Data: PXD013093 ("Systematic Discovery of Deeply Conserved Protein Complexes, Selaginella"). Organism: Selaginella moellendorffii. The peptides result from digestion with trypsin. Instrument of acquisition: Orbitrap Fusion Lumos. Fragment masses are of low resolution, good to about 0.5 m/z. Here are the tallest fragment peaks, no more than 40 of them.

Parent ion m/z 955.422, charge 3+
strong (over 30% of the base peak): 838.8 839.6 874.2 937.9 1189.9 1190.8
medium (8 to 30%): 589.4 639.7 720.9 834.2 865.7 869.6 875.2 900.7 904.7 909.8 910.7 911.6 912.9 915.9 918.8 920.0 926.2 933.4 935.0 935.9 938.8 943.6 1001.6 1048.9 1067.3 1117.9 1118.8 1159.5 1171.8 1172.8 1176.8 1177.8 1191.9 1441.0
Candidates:
1. EDTGVETSVEAAPTAETPEETGEETER (prob. 0.90)
Modifications: none
Formula: C115H182N30O55
Taxon: Selaginella moellendorffii
Ions assigned: [(639.7, "y11^2+"), (838.8, "y15^2+"), (874.2, "y16^2+"), (900.7, "b9-H2O or y17-H2O^2+"), (909.8, "y17^2+"), (918.8, "b9"), (1067.3, "y20^2+"), (1117.9, "y21^2+"), (1118.8, "b11"), (1171.8, "b12-H2O"), (1172.8, "b12-H2O isotope"), (1176.8, "y10"), (1177.8, "y10 isotope"), (1189.9, "b12"), (1190.8, "b12 isotope")]